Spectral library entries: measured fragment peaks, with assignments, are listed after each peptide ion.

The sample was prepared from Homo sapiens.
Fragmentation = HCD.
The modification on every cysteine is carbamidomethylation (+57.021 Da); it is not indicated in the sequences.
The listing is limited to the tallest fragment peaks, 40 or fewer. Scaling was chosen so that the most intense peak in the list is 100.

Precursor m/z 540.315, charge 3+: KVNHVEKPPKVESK
129.102; 100% [y1-18]
784.455; 61% [y7]
687.402; 49% [y6]
234.144; 39% [y2]
392.730; 29% [y7(2+)]
479.271; 24% [b4]
351.177; 22% [int VNH]
252.108; 22% [int NH]
147.112; 21% [y1]
578.340; 17% [b5]
707.380; 16% [b6]
130.086; 16% [y1-17]
462.251; 16% [y4]
166.060; 15%
226.154; 15% [int KP]
240.133; 14%
110.071; 14% [immonium H]
551.317; 14% [int PPKVE]
323.206; 13% [int KPP]
279.144; 13%
478.275; 12%
175.118; 12%
183.149; 12%
835.477; 11% [b7]
237.134; 11% [int HV]
745.917; 10% [y13(2+)]
1041.592; 9% [y9]
912.548; 9% [y8]
766.447; 9% [y7-18]
639.362; 9% [y11(2+)]
550.345; 8% [a5]
345.176; 8% [y3-18]
496.286; 8%
251.150; 8%
235.082; 8%
561.312; 8% [b5-17]
344.204; 8% [y6(2+)]
466.768; 7% [b8(2+)]
696.385; 7% [y12(2+)]
379.171; 7%
Chance of being right: 0.99

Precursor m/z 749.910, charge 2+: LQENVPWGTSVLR
915.511; 100% [y8]
242.152; 18% [b2]
1257.668; 15% [y11]
584.310; 10% [b5]
1128.626; 8% [y10]
632.376; 6% [y6]
131.119; 6%
485.238; 6% [b4]
556.314; 6% [a5]
1014.580; 6% [y9]
261.125; 5%
225.125; 5% [b2-17]
244.095; 5% [int EN]
371.195; 5% [b3]
343.165; 5% [int ENV]
898.493; 4% [y8-17]
539.288; 4%
175.121; 4% [y1]
818.461; 4% [y7]
567.280; 4% [b5-17]
471.222; 4% [int QENV]
897.503; 4% [y8-18]
426.200; 3%
258.110; 3% [int QE]
468.214; 3% [b4-17]
355.127; 3%
741.410; 3%
454.195; 3%
1138.663; 3%
372.156; 2% [int QEN]
1137.648; 2%
458.258; 2% [y8(2+)]
325.153; 2% [int ENV-18]
296.199; 2%
233.130; 2%
171.150; 2%
474.305; 2% [y4]
1240.662; 2%
411.229; 2%
453.208; 2%
Chance of being right: 0.99

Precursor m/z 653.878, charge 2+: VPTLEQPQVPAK
315.205; 100% [y3]
604.343; 99% [y11(2+)]
639.387; 77% [y6]
1110.626; 46% [y10]
896.488; 42% [y8]
1009.577; 32% [y9]
197.130; 28% [b2]
668.370; 25% [b6]
169.135; 25% [a2]
284.012; 24%
893.476; 23% [b8]
645.359; 22% [p-17(2+)]
313.028; 21%
808.499; 20%
147.114; 18% [y1]
750.423; 17% [y7-17]
355.073; 17%
441.240; 16% [int PTLE]
569.295; 16% [int PTLEQ]
501.305; 16%
199.109; 16% [int PT]
325.190; 15% [int PQV]
767.452; 15% [y7]
992.549; 14% [b9]
540.306; 14% [b5]
496.988; 14%
215.141; 14% [int TL]
129.103; 13% [y1-18]
298.179; 13% [b3]
294.184; 13%
895.469; 12%
136.077; 12%
244.132; 12%
110.072; 10%
414.272; 10% [y4]
297.195; 9% [y3-18]
218.152; 9% [y2]
749.437; 9%
240.100; 9%
1207.683; 9% [y11]
Chance of being right: 0.99

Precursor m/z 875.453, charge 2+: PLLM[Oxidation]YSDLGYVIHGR
211.144; 100% [b2]
1116.583; 90% [y10]
1279.643; 88% [y11]
183.149; 86% [a2]
801.436; 72% [y7]
914.519; 71% [y8]
369.199; 62% [y3]
482.284; 51% [y4]
324.228; 46% [b3]
232.141; 46% [y2]
1362.684; 44% [y12-64]
1029.541; 42% [y9]
843.449; 41% [p-64(2+)]
471.261; 35% [b4]
581.351; 29% [y5]
1426.689; 29% [y12]
180.102; 23%
261.126; 21% [int LM[Oxidation]]
1475.762; 21% [y13-64]
1427.673; 20%
770.385; 18% [y13(2+)]
836.385; 18% [b7]
744.414; 18% [y6]
407.264; 15% [b4-64]
634.326; 15% [b5]
606.331; 15% [a5]
175.119; 14% [y1]
738.888; 14%
945.514; 14%
136.075; 12% [immonium Y]
867.450; 7%
283.110; 6% [int M[Oxidation]Y-28]
1262.639; 6%
795.420; 6%
311.104; 6% [int M[Oxidation]Y]
827.435; 6%
713.841; 5% [y12(2+)]
772.389; 5% [b7-64]
834.939; 5%
657.361; 5% [b6-64]
Chance of being right: 0.99

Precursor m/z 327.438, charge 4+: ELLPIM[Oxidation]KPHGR
466.252; 100% [y4]
317.845; 55% [y8(3+)]
296.512; 50%
174.992; 48%
183.149; 41% [int LP-28]
197.128; 32%
129.102; 28%
371.194; 24% [y6(2+)]
395.738; 24% [y7-64(2+)]
339.196; 24% [y6-64(2+)]
427.737; 18% [y7(2+)]
212.139; 16%
594.346; 15% [y5]
215.139; 12% [a2]
232.140; 12% [y2]
180.102; 12%
444.263; 11% [y8-64(2+)]
476.262; 11% [y8(2+)]
211.144; 10% [int LP]
677.388; 9% [y6-64]
251.001; 9%
233.630; 9% [y4(2+)]
369.199; 9% [y3]
175.119; 6% [y1]
297.677; 5% [y5(2+)]
276.138; 5% [int M[Oxidation]K]
249.164; 5%
169.133; 5%
184.108; 5%
129.066; 5%
199.180; 4%
261.127; 3% [int IM[Oxidation]]
141.066; 3%
235.118; 3% [int PH]
311.842; 3%
225.124; 3% [b2-18]
184.169; 2%
233.035; 2%
199.119; 2%
448.242; 2% [y4-18]
Chance of being right: 0.99